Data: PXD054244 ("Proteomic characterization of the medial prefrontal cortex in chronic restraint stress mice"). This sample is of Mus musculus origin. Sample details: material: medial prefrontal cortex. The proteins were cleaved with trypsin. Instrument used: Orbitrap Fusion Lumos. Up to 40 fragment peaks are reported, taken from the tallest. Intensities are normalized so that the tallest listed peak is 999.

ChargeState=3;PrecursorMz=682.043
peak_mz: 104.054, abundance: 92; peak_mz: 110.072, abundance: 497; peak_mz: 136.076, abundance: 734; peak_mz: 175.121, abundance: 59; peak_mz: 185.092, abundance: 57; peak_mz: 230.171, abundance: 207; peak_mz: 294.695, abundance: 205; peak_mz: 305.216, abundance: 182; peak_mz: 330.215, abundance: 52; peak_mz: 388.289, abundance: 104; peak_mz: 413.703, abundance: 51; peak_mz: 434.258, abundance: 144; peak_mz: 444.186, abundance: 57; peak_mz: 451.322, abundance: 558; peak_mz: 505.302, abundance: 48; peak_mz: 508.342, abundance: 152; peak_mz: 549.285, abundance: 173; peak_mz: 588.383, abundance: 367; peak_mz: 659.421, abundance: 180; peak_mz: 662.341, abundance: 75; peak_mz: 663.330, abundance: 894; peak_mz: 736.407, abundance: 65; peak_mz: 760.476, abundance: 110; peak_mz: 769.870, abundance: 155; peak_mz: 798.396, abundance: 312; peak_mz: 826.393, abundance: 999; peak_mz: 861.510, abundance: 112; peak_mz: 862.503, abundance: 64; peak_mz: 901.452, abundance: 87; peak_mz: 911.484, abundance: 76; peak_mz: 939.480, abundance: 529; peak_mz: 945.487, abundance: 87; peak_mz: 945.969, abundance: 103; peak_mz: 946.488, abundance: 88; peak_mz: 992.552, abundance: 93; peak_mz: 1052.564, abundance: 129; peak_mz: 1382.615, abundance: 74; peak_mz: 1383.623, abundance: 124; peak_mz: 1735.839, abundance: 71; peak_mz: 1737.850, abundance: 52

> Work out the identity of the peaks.
y1 = 451.322, y2 = 588.383, y2^2+ = 294.695, y3 = 659.421, y3^2+ = 330.215, y4 = 760.476, y5 = 861.510, y6 = 992.552, b1 = 434.258, b2 = 549.285, b3 = 663.330, b4 = 826.393, b5 = 939.480, b6 = 1052.564, a4 = 798.396, a5 = 911.484, imm. M = 104.054, imm. H = 110.072, imm. Y = 136.076, cleaved tag = 305.216

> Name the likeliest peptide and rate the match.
{"[TMTpro]-EDNYIIMTTAHK[TMTpro]": "very strong"}

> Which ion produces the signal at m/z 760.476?
The peak at m/z 760.476 belongs to y4, i.e. the last 4 residues (TAHK), charge 1+.

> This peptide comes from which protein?
Endoplasmic reticulum lectin 1 (Erlec1, Q8VEH8), residues 63 to 74.

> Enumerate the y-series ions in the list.
y1, y2, y3, y4, y5 and y6.

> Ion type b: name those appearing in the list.
b1, b2, b3, b4, b5 and b6.